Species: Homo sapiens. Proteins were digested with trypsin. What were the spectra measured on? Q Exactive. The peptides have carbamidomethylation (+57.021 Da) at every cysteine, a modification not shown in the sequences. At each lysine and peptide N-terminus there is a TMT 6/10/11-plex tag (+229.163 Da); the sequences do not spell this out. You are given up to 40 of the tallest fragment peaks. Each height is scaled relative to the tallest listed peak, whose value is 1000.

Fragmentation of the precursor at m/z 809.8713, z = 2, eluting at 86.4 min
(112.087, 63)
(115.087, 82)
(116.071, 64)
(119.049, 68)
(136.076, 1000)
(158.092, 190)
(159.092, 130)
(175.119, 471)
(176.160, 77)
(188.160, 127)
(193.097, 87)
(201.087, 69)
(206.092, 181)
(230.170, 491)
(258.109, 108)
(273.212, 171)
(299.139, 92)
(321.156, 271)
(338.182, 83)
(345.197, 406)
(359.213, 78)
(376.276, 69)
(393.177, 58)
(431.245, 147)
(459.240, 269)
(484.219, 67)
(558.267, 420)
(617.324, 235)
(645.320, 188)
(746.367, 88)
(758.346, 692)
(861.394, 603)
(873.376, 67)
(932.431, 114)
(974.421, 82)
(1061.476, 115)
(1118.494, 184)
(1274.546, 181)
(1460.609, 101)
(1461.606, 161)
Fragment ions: 175.12 [y1] | 338.18 [y2] | 558.27 [y4] | 758.35 [y6] | 873.38 [y7] | 974.42 [y8] | 1274.55 [y10] | 345.20 [b1] | 459.24 [b2] | 645.32 [b3] | 746.37 [b4] | 861.39 [b5] | 932.43 [b6] | 1061.48 [b7] | 1118.49 [b8] | 158.09 [y1-NH3] | 321.16 [y2-NH3] | 484.22 [y3-NH3] | 431.25 [a2] | 617.32 [a3] | 201.09 [internal AE] | 258.11 [internal AEG] | 112.09 [Imm-R-NH3] | 136.08 [Imm-Y] | 159.09 [Imm-W] | 230.17 [tag ion]
Putative IDs:
#1 DNWTDAEGYYR (secure)
Calculated monoisotopic mass: 1617.7262 Da; Mass error: +1.1 ppm; Matched intensity: 83%; Cleavages seen: 10 of 10; Source protein: Serine/threonine-protein kinase PRP4 homolog (PRP4K, Q13523); Protein positions: 666-676; Protein's organism: Homo sapiens